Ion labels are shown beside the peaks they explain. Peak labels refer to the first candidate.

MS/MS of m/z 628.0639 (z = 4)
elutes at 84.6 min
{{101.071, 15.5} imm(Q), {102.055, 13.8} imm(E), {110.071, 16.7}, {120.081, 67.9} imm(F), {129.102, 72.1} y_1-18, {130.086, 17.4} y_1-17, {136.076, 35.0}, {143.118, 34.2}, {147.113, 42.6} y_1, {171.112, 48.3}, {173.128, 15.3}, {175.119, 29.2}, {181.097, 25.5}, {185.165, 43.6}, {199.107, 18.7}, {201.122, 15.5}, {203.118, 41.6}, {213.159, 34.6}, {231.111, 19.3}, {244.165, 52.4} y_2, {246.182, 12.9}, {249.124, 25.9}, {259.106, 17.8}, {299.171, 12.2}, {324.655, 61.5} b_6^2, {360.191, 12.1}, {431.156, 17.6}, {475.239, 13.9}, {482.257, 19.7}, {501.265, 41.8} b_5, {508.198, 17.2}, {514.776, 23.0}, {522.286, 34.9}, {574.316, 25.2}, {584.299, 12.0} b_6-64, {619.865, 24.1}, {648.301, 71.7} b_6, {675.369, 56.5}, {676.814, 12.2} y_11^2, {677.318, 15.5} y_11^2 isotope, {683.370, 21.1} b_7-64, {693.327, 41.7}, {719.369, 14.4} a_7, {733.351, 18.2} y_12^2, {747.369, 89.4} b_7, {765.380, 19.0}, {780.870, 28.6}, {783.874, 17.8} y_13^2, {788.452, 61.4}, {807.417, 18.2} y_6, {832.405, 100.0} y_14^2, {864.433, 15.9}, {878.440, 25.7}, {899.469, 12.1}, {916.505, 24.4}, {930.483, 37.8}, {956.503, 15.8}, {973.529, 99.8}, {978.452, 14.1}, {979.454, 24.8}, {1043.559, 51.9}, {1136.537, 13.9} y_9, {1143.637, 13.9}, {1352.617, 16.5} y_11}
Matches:
1. KGESVM(+15.99)VVPTLSEEEAKQC(+57.02)FPK, 99%
Elemental formula: C108H177N27O37S2
Theoretical neutral mass: 2508.2240 Da
Explained intensity: 41%
Organism: Mus musculus
Measured neutral mass: 2508.226 Da
Order not fixed by the main ion series: K1-V5, S12-E13, E14-A16, K17-F20

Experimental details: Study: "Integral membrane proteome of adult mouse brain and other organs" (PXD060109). The specimen is from Mus musculus. Sample conditions: genotype: wild type; material: lung; extract: integral membrane fraction (carbonate-extracted); time: adult. Digestion of the proteins employed trypsin.